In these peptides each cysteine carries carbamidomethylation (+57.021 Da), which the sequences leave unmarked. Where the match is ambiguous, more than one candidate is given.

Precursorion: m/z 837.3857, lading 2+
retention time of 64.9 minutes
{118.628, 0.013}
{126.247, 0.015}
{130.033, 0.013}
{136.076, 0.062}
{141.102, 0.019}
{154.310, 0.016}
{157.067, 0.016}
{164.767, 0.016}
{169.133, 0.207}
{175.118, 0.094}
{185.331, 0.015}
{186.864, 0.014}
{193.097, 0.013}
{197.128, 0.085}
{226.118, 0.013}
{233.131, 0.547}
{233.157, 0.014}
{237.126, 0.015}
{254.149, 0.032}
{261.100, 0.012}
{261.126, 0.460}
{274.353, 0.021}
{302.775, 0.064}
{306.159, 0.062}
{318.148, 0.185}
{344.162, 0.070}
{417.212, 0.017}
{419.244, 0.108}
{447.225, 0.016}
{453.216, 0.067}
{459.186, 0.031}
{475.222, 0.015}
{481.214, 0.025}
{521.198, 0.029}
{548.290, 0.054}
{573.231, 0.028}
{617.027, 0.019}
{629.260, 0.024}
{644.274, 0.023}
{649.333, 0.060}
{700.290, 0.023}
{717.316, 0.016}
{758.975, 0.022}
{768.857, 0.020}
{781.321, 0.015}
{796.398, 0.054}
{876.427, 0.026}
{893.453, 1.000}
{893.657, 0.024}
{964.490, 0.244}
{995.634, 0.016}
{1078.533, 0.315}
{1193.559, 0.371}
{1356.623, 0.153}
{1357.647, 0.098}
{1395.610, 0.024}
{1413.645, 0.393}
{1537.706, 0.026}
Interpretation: M(+15.99)LGYDNAPFTELMR - 0.99
Modified residues: oxidation on M1 | Theoretical neutral mass: 1672.7589 Da | Precursor error: -1.2 ppm | Explained intensity: 82% | Bond coverage: 12 of 13 | Order not shown by the fragments: M1-L2
Peak identities:
175.118 y1
306.159 y2
419.244 y3
548.290 y4
649.333 y5
796.398 y6
893.453 y7
447.225 y7++
964.490 y8
1078.533 y9
1193.559 y10
1356.623 y11
1413.645 y12
261.126 b2
318.148 b3
481.214 b4
781.321 b7
876.427 y7-NH3
197.128 b2-CH4SO
254.149 b3-CH4SO
417.212 b4-CH4SO
717.316 b7-CH4SO
233.131 a2
453.216 a4
475.222 int(PFTE)
136.076 imm Y

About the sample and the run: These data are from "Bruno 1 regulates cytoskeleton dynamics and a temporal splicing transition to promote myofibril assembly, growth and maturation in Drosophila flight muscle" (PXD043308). Species sampled: Drosophila melanogaster. Sample details: material: flight muscle. Proteins were subjected to digestion with trypsin. MS2 spectra: HCD, acquired on Q Exactive HF.